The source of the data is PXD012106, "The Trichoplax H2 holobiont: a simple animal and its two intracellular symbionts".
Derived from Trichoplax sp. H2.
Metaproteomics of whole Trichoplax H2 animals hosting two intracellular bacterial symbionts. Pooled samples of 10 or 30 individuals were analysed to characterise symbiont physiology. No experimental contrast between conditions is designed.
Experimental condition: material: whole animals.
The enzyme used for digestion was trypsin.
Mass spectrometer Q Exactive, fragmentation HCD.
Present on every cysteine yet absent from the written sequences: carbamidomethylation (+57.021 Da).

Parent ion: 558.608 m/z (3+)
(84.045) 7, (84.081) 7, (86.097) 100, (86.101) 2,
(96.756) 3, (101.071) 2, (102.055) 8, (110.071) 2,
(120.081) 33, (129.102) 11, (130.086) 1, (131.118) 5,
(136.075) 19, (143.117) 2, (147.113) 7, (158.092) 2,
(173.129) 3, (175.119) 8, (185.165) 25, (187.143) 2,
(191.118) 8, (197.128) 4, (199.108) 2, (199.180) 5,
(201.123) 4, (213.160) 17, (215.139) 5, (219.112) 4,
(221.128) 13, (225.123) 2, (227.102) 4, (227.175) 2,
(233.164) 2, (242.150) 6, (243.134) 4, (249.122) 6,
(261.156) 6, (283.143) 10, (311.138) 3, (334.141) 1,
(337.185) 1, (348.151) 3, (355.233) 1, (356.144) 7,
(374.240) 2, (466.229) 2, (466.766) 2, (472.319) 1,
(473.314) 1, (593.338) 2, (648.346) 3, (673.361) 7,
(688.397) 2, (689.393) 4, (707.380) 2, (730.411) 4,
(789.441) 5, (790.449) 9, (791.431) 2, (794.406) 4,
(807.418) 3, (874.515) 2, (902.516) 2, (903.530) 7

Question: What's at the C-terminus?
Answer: That is lysine (K).

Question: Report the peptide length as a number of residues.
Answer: 14 amino acid residues.

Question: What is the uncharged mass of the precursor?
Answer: The m/z less the proton mass (1.00728), all multiplied by 3, is 1672.802 Da.

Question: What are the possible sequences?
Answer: TFYPEEISSM(+15.99)VLNK
Probability: 0.99
Not ruled out: none

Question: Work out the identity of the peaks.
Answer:
84.045 immonium E-H2O
84.081 immonium K-NH3
86.097 immonium L/I
102.055 immonium E
120.081 immonium F
129.102 y1-H2O
130.086 y1-NH3
136.075 immonium Y
147.113 y1
173.129 internal-IS-CO
185.165 internal-VL-CO
199.108 internal-PE-CO
201.123 internal-IS
213.160 internal-VL
215.139 internal-EI-CO
221.128 a2
225.123 internal-EI-H2O
227.102 internal-PE
243.134 internal-EI
249.122 b2
261.156 y2
283.143 internal-FY-CO
311.138 internal-FY
334.141 internal-SM(+15.99)V
356.144 internal-PEE
374.240 y3
473.314 y4
707.380 y6
730.411 y7-CH4SO
794.406 y7

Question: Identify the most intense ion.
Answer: The identity of the m/z 86.097 peak is immonium L/I: the immonium ion of leucine or isoleucine.